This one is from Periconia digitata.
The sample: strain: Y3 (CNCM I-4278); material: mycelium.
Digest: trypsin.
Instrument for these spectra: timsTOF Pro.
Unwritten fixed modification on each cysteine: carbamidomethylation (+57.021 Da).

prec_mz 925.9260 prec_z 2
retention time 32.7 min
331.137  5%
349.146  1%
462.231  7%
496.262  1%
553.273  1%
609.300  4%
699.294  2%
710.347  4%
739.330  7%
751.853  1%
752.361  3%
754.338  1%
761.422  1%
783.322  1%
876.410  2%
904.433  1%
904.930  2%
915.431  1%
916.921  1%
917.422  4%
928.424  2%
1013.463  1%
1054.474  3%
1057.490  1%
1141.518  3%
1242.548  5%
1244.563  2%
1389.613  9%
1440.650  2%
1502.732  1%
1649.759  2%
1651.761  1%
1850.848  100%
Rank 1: [Carbamyl]-GTFLFTSESVGEGHPDK
Match probability: 0.85
Also possible: none in contention
Mods: carbamylation on the N-terminus
Theoretical neutral mass: 1849.8483 Da
Error: -5.8 ppm
Explained intensity: 87%
Bond coverage: 9 of 16
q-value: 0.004
Taxon: Periconia digitata
Observed mass: 1849.837 Da
Order taken from the database: G1-T2, E8-S9, G11-E12, G13-K17
Peaks accounted for: 553.273 y5; 739.330 y7; 1054.474 y10; 1141.518 y11; 1242.548 y12; 1389.613 y13; 1502.732 y14; 751.853 y14++; 1649.759 y15; 349.146 b3; 462.231 b4; 609.300 b5; 710.347 b6; 1013.463 b9; 331.137 b3-H2O; 916.921 parent-H2O++; 917.422 parent-NH3++; 1850.848 parent